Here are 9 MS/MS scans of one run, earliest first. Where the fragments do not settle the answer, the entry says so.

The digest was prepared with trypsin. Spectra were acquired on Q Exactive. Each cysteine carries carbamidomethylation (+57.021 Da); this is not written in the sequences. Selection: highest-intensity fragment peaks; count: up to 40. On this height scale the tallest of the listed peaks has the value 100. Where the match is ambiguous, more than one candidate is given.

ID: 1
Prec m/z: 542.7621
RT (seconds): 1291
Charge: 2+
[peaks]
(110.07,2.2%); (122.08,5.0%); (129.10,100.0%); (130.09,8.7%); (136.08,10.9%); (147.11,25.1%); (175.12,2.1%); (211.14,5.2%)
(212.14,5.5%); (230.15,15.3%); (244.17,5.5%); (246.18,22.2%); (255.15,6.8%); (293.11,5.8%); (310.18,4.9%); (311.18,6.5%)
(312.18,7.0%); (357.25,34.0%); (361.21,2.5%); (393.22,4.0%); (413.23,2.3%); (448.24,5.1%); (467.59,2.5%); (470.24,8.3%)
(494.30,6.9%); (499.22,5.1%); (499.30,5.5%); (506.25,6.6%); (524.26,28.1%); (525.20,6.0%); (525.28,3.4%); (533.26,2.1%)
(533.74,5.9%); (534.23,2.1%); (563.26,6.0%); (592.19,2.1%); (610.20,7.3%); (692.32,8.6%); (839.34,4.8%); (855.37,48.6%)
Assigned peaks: 147.11: y1; 246.18: y2; 361.21: y3; 448.24: y4; 563.26: y5; 692.32: y6; 855.37: y7; 230.15: b2; 393.22: b3; 839.34: b7; 129.10: y1-18; 130.09: y1-17; 212.14: b2-18; 136.08: imm. Y
Proposed sequence: TKYEDSDVK - 99%
Modifications: none
Chemical formula: C46H73N11O19
Mass error: +1.1 ppm
Neutral mass: 1083.510 Da

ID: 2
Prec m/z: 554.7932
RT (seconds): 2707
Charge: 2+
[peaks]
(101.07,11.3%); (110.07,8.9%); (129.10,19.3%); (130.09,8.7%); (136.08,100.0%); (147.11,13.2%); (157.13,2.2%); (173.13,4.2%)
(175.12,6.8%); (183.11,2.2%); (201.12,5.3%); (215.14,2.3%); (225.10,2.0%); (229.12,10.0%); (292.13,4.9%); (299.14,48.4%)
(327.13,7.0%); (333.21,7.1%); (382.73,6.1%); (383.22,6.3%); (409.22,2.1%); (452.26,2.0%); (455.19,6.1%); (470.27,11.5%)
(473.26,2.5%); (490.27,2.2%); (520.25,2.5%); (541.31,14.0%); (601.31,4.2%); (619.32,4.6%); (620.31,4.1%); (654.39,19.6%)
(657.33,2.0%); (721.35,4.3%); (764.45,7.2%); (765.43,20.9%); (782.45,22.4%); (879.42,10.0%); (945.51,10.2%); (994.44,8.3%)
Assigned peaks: 147.11: y1; 333.21: y3; 470.27: y4; 541.31: y5; 654.39: y6; 782.45: y7; 945.51: y8; 473.26: y8^2+; 327.13: b2; 455.19: b3; 129.10: y1-18; 130.09: y1-17; 452.26: y4-18; 765.43: y7-17; 382.73: y7-18^2+; 383.22: y7-17^2+; 299.14: a2; 225.10: internal HS; 292.13: internal YQ; 409.22: internal LAHS; 101.07: imm. Q; 110.07: imm. H; 136.08: imm. Y
Proposed sequence: YYQLAHSVK - 99%
Modifications: none
Chemical formula: C52H77N13O14
Mass error: +0.5 ppm
Neutral mass: 1107.572 Da

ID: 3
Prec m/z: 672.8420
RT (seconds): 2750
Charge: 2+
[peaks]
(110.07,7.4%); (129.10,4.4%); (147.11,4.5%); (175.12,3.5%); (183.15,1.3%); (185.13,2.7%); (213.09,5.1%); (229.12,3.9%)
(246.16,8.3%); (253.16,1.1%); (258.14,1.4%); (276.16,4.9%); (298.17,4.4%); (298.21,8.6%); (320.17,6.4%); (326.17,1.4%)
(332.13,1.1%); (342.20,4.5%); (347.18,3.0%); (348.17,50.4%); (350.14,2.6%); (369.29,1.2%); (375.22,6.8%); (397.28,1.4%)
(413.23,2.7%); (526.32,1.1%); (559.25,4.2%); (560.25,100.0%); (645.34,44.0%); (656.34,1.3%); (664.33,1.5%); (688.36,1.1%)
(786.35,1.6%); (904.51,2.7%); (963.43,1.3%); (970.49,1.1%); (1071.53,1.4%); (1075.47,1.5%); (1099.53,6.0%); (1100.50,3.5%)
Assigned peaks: 175.12: y1; 246.16: y2; 688.36: y6; 1075.47: y9; 786.35: b6; 970.49: b8; 1099.53: b9; 253.16: b2-17; 1071.53: a9; 664.33: precursor-17^2+
Proposed sequence: LREEEEIAEAR - 90%
Modifications: none
Chemical formula: C55H93N17O22
Mass error: +1.0 ppm
Neutral mass: 1343.669 Da

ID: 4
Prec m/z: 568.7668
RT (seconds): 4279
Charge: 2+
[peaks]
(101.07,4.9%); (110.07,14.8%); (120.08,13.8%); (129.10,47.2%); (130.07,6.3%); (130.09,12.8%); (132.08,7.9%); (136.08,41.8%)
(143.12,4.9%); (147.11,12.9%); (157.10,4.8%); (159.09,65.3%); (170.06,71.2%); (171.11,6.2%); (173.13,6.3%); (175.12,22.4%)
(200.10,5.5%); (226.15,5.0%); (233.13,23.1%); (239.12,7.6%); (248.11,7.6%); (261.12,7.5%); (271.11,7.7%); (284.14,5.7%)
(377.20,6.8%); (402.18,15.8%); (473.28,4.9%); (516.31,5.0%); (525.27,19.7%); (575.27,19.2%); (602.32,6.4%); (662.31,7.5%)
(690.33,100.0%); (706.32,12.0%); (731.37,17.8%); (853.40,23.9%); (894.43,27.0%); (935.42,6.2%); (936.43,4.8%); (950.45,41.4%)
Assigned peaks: 147.11: y1; 377.20: y3; 690.33: y6; 853.40: y7; 950.45: y8; 284.14: b2; 129.10: y1-18; 130.09: y1-17; 575.27: y5-18; 233.13: internal PY-28; 261.12: internal PY; 136.08: imm. Y; 159.09: imm. W
Proposed sequence: WPYPSETEK - 99%
Modifications: none
Chemical formula: C53H73N11O17
Mass error: +0.4 ppm
Neutral mass: 1135.519 Da

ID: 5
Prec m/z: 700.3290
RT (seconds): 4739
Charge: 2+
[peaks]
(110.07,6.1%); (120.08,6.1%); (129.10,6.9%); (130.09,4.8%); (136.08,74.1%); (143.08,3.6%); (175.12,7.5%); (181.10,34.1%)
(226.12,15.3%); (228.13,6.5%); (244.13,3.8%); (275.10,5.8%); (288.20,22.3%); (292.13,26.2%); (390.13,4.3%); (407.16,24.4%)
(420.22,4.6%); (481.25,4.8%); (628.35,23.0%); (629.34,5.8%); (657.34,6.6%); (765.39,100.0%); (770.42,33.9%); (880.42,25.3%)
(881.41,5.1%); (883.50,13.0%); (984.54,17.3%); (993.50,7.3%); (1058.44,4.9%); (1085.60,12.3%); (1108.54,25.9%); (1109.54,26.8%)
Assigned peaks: 175.12: y1; 420.22: y4; 765.39: y7; 880.42: y8; 993.50: y9; 1108.54: y10; 292.13: b2; 407.16: b3; 275.10: b2-17; 390.13: b3-17; 120.08: imm. F; 136.08: imm. Y; 1109.54: y10 13C
Proposed sequence: YQDIDPTFSGTR - 98%
Modifications: none
Chemical formula: C61H90N16O22
Mass error: +1.3 ppm
Neutral mass: 1398.643 Da

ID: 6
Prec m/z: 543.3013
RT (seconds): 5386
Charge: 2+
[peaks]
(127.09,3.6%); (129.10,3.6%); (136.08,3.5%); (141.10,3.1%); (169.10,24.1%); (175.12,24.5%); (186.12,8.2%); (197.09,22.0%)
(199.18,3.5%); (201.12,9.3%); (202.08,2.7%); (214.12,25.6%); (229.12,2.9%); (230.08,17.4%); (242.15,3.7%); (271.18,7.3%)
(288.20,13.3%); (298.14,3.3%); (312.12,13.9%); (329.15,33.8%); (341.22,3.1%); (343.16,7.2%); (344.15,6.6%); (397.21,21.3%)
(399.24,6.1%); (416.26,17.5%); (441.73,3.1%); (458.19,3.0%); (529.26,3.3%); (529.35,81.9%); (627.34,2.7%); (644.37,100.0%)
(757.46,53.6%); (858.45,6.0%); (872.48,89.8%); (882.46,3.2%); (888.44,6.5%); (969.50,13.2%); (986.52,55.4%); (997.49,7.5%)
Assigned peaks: 175.12: y1; 288.20: y2; 416.26: y3; 644.37: y5; 757.46: y6; 872.48: y7; 986.52: y8; 214.12: b2; 329.15: b3; 271.18: y2-17; 399.24: y3-17; 627.34: y5-17; 969.50: y8-17; 197.09: b2-17; 312.12: b3-17; 186.12: a2; 201.12: internal DL-28; 202.08: internal ND-28; 229.12: internal DL; 230.08: internal ND; 242.15: internal QL; 341.22: internal VQL; 343.16: internal NDL
Proposed sequence: VNDLEVQLR - 99%
Modifications: none
Chemical formula: C46H80N14O16
Mass error: +0.3 ppm
Neutral mass: 1084.588 Da

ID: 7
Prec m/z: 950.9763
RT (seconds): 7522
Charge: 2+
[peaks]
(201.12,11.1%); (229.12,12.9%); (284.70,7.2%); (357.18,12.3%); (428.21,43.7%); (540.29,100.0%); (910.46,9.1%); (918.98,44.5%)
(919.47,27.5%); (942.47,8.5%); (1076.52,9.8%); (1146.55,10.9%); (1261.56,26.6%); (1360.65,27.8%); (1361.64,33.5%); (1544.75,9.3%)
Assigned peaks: 540.29: y5; 1146.55: y10; 1261.56: y11; 1360.65: y12; 1544.75: y14; 229.12: b2; 357.18: b3; 428.21: b4; 1361.64: b12; 201.12: a2; 942.47: precursor-17^2+
Proposed sequence: DIQAIVDAYKEDPGNPR - 90%
Modifications: none
Chemical formula: C82H129N23O29
Mass error: +2.8 ppm
Neutral mass: 1899.938 Da

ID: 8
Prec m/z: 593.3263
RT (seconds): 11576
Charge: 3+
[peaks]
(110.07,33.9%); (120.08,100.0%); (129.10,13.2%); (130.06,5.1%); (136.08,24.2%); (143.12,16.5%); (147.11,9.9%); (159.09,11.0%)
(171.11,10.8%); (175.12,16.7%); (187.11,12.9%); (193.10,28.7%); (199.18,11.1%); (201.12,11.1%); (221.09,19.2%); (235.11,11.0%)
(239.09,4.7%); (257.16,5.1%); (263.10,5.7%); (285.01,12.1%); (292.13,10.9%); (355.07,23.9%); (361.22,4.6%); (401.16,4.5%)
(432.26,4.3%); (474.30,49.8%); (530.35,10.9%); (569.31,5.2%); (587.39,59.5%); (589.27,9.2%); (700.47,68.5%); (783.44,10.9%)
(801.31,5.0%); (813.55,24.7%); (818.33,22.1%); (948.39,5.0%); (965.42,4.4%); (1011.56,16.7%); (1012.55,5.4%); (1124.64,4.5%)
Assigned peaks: 175.12: y1; 474.30: y4; 587.39: y5; 700.47: y6; 813.55: y7; 589.27: b5; 818.33: b7; 965.42: b8; 257.16: y2-17; 801.31: b7-17; 948.39: b8-17; 201.12: internal LS; 235.11: internal DF-28; 263.10: internal DF; 120.08: imm. F
Proposed sequence: FQGQQNDFILLSLVR - 99%
Modifications: none
Chemical formula: C81H128N22O23
Mass error: +2.7 ppm
Neutral mass: 1776.957 Da

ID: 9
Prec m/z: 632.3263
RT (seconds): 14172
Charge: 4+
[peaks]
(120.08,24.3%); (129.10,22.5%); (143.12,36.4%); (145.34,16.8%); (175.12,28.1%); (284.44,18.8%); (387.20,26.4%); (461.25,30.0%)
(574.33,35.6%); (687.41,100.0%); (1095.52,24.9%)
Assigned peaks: 175.12: y1; 461.25: y4; 574.33: y5; 687.41: y6; 1095.52: b11
Proposed sequence: IDSHLACAVAGIMSDANILLNTAR - 60%
Neutral mass: 2525.276 Da